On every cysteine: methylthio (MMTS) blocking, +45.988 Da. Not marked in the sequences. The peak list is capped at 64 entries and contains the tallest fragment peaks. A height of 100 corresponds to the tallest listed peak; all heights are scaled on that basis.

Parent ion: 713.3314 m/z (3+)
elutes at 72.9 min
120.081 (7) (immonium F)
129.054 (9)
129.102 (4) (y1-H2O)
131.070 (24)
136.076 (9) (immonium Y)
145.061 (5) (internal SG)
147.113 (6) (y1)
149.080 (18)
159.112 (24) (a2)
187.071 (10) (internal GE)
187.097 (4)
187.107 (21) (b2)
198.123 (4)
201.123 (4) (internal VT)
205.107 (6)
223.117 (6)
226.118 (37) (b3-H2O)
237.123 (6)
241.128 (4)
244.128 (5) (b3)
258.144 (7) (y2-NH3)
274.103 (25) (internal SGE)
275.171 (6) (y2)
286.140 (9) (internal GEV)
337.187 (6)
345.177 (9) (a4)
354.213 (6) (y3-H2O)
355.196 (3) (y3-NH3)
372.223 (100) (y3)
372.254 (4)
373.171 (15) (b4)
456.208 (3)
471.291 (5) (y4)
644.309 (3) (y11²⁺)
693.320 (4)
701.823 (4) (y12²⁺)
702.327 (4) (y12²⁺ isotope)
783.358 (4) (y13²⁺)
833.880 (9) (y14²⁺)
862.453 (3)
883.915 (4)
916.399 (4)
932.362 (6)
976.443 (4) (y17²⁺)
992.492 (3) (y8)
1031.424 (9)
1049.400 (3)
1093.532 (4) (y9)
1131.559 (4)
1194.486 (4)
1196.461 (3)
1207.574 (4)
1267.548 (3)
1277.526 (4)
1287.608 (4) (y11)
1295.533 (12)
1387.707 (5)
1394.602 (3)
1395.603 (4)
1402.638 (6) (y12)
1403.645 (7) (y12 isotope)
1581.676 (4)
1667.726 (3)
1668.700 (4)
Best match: VSGEVTYN[Deamidated]GHTMNEFVPQK
Probability correct: 0.99
Alternatives: none close
Molecular formula: C93H140N24O32S | Calculated mass: 2136.9786 Da | Error: -2.9 ppm | Cleavages seen: 13 of 18 | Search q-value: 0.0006 | Observed mass: 2136.972 Da | Residues the ladder does not order: V1-S2, G9-H10, M12-F15

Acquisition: The sample was prepared from Marchantia polymorpha. The protease used was trypsin. Instrument used: Orbitrap Exploris 480. Fragmentation used: HCD.